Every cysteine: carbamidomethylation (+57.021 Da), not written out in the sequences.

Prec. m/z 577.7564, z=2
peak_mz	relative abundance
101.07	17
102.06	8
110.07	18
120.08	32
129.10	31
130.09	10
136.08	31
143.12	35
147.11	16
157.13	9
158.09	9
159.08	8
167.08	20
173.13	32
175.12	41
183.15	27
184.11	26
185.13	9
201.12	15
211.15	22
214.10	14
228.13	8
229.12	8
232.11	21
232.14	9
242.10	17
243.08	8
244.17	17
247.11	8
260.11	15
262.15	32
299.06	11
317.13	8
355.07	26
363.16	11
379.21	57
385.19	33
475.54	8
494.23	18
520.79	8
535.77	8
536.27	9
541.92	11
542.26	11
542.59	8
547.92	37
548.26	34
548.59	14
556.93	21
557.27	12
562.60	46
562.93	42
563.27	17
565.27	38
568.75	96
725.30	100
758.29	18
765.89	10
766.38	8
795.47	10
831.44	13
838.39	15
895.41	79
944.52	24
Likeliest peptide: QMGICADFGR [0.99]
Molecular formula: C47H75N15O15S2 | Cleavages seen: 8 of 9 | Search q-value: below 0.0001 | Neutral mass: 1153.498 Da | Residues whose order the peaks leave open: Q1-M2
Annotation:
a1 101.07
F immonium 120.08
y1-17 158.09
y1 175.12
a2 232.11
y2 232.14
b2-18 242.10
b2-17 243.08
b2 260.11
b3 317.13
y6^2+ 363.16
y3 379.21
y4 494.23
y5 565.27
prec-18^2+ 568.75
y6 725.30
b7-18 758.29
y7 838.39
y8 895.41

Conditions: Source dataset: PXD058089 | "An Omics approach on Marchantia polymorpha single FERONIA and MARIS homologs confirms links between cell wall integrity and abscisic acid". The sample comes from Marchantia polymorpha. The sample: run type: fraction series; material: thallus with rhizoids; pooled conditions: Tak-1, Tak-2, Mpfer-1, Mpmri-1; extract: strong cation exchange fractionation; fraction: SCX fraction 8. Protein cleavage by trypsin. Spectra from Q Exactive Plus, fragmentation method HCD.